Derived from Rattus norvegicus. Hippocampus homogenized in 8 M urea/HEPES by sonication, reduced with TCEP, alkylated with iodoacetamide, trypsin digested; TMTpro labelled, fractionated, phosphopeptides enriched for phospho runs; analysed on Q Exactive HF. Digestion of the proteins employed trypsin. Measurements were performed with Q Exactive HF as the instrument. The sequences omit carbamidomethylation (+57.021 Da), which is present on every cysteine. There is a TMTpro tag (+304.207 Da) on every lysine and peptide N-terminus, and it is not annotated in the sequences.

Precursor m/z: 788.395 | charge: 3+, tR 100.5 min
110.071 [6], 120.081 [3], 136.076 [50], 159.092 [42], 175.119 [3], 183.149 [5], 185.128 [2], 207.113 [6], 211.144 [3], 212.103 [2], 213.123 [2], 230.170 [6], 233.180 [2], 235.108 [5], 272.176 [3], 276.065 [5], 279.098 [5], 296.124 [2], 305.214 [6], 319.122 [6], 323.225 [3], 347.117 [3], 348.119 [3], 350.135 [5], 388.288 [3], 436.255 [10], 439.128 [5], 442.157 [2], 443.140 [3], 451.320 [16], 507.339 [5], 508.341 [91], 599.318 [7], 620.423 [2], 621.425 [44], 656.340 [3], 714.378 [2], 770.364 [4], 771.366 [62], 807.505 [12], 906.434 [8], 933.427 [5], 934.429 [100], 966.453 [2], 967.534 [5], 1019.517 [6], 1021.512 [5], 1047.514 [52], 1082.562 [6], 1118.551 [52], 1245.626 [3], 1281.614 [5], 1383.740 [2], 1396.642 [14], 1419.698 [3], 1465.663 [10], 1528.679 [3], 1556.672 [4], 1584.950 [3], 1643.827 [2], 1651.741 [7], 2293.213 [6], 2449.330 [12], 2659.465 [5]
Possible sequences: {"MYGDYIAYDCWLGK": "99%"}
Calculated mass: 2362.1623 Da | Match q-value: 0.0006 | Source protein: (E3-independent) E2 ubiquitin-conjugating enzyme (Ube2o, A0A8I6A0W6) | Residues: 197-210 | Precursor neutral mass: 2362.163 Da | Specificity: one end was not made by the enzyme | Stretches of unproven order: none
Fragment assignments: y1 451.32; y2 508.34; y3 621.43; y4 807.51; y5 967.53; y6 1082.56; y7 1245.63; b1 436.26; b2 599.32; b3 656.34; b4 771.37; b5 934.43; b6 1047.51; b7 1118.55; b8 1281.61; b9 1396.64; b10 1556.67; a5 906.43; a6 1019.52; a10 1528.68; internal IA 185.13; internal AY-CO 207.11; internal AY 235.11; internal DC 276.07; internal DY 279.10; internal CW-CO 319.12; internal CW 347.12; internal AYD 350.14; internal YDC 439.13; imm(Y) 136.08; imm(W) 159.09; tag ion 305.21